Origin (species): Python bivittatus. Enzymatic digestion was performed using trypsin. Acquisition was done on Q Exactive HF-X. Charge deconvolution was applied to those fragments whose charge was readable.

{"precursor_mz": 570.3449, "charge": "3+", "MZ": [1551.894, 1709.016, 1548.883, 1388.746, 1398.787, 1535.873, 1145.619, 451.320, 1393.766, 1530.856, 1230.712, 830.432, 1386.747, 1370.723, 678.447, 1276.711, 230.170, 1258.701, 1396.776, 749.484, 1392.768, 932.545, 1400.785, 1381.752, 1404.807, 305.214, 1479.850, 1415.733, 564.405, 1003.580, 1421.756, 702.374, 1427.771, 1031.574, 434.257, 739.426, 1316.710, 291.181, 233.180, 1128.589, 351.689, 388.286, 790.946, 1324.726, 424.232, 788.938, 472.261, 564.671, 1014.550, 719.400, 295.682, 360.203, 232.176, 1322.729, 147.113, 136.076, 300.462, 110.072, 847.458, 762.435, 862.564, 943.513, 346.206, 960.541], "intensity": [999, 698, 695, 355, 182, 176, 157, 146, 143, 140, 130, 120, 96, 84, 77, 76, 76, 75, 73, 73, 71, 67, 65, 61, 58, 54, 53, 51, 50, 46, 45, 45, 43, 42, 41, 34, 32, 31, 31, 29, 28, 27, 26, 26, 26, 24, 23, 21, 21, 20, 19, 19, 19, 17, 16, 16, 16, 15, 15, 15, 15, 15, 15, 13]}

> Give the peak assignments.
b2^2+ = 295.682, cleaved tag = 305.214, b3-NH3^2+ = 351.689, b3^2+ = 360.203, b4^2+ = 424.232, b1 = 434.257, y1 = 451.320, b5-NH3^2+ = 472.261, y2 = 564.405, precursor-NH3^3+ = 564.671, y3 = 678.447, b3-NH3 = 702.374, b3 = 719.400, y4 = 749.484, b4-NH3 = 830.432, b4 = 847.458, y5 = 862.564, a5 = 932.545, b5-NH3 = 943.513, b5 = 960.541, a6 = 1003.580, b6-NH3 = 1014.550, b6 = 1031.574, b7-NH3 = 1128.589, b7 = 1145.619, a8 = 1230.712, b8 = 1258.701, precursor = 1709.016

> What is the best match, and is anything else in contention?
[TMTpro]-EREQLANLK[TMTpro]
Confidence: 0.99
Not ruled out: nothing close